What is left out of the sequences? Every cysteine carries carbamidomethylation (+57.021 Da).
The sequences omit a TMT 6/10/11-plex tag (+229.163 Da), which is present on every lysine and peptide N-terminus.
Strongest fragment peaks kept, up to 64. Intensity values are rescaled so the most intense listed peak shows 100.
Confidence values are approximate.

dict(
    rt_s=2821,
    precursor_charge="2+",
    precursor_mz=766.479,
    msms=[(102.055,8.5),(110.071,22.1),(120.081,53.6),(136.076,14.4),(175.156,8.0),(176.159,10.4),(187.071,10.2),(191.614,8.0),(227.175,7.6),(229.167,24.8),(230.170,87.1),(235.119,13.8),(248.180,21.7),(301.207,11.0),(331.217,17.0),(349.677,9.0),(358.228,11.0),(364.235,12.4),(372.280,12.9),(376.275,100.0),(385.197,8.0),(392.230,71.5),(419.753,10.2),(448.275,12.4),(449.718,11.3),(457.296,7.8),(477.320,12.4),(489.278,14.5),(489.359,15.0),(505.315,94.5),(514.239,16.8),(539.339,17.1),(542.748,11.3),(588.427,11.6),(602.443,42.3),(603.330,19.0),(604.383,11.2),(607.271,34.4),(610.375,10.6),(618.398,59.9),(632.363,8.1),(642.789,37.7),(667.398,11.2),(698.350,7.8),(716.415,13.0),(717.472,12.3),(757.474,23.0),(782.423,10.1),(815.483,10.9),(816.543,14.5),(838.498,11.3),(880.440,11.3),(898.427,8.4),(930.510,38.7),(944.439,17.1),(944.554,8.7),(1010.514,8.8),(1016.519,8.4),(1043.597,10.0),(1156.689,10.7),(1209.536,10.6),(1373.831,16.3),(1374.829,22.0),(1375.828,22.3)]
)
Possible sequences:
  TGSQIVDLLK (99%)
Mods: only the fixed ones
Share of listed intensity explained: 32%
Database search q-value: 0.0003
Protein: DNA gyrase subunit B (gyrB, A0A6P1ZNB8)
Location: 575-584
Taxon: Oceanidesulfovibrio marinus
Residues whose order the peaks leave open: G2-Q4
Fragment matches: y1 376.275, cleaved tag 230.170, y3 602.443, b7 930.510, prec-18^2 757.474, b4 603.330, b1 331.217, y2 489.359, y5 816.543, b5 716.415, y4 717.472, b6 815.483, b9 1156.689, b8 1043.597

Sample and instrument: The biological source of the sample is Oceanidesulfovibrio marinus. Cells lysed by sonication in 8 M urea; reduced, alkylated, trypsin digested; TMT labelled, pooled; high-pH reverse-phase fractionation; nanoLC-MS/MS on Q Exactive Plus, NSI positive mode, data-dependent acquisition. Sample details: run type: fraction series; strain: CS1; material: cells. Digested with trypsin. Spectra from Q Exactive Plus, fragmentation method HCD.